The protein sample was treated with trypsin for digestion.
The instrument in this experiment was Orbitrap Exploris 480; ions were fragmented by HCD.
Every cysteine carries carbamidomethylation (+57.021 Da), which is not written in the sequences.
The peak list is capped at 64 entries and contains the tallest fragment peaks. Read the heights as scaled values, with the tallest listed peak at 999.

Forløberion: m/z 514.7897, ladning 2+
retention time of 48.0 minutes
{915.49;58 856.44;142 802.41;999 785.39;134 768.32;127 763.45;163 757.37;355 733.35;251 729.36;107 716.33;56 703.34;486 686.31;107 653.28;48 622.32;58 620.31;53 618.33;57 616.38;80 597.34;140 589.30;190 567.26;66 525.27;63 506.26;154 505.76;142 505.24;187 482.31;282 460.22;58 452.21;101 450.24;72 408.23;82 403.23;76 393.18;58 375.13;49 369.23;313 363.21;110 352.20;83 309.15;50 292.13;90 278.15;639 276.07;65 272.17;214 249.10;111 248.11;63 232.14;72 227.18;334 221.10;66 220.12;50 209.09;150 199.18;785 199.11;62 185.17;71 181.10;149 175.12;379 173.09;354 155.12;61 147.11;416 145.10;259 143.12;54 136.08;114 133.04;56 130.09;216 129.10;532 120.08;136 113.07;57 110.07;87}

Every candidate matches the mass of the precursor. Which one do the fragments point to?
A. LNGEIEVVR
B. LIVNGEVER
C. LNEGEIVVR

Answer: B
Compare the matched b and y ions: 2 for A, 7 for B and 2 for C.

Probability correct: 99%
What each peak is: y1 (175.12), a2 (199.18), b2 (227.18), y3 (403.23), y5 (589.30), y6-NH3 (686.31), y6 (703.34), y7-NH3 (785.39), y7 (802.41), y8 (915.49)
Looks chimeric with: TAVCDIPPR [z=2] - b2 (173.09), y2 (272.17), y3 (369.23), y4 (482.31), y5 (597.34), y6 (757.37), y7 (856.44)